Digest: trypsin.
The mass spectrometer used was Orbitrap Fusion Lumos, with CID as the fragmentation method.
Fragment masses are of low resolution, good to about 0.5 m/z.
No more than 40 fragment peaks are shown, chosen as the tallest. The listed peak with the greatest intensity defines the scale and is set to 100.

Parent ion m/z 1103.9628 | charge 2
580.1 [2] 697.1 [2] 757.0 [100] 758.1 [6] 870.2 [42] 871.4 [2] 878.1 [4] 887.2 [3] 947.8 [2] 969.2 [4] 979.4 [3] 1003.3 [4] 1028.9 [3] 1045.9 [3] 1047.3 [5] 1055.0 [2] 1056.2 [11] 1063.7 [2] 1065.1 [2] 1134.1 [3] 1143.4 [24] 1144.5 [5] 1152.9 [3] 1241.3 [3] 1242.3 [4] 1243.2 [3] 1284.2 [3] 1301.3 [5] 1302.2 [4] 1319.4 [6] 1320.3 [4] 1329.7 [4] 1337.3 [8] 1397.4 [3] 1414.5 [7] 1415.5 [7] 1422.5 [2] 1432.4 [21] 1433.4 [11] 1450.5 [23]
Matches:
1) NSC(nem)GC(nem)YSVSSVLPGC(nem)AER (confident)
Formula: C91H139N25O33S3
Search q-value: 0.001
Neutral mass: 2205.911 Da
Peptide ends: one end was not made by the enzyme
Fragment ions: y6+ at 757.0; y7+ at 870.2; y10+ at 1143.4; b12+ at 1450.5; b12-H2O+ at 1432.4; y9+ at 1056.2; b11+ at 1337.3; b11-H2O+ at 1319.4; y6+ iso1 at 758.1; b8-NH3+ at 1047.3; y10+ iso1 at 1144.5; b6+ at 878.1; y8+ at 969.2; y16++ at 1003.3; y11+ at 1242.3; y11+ iso1 at 1243.2; b5-H2O+ at 697.1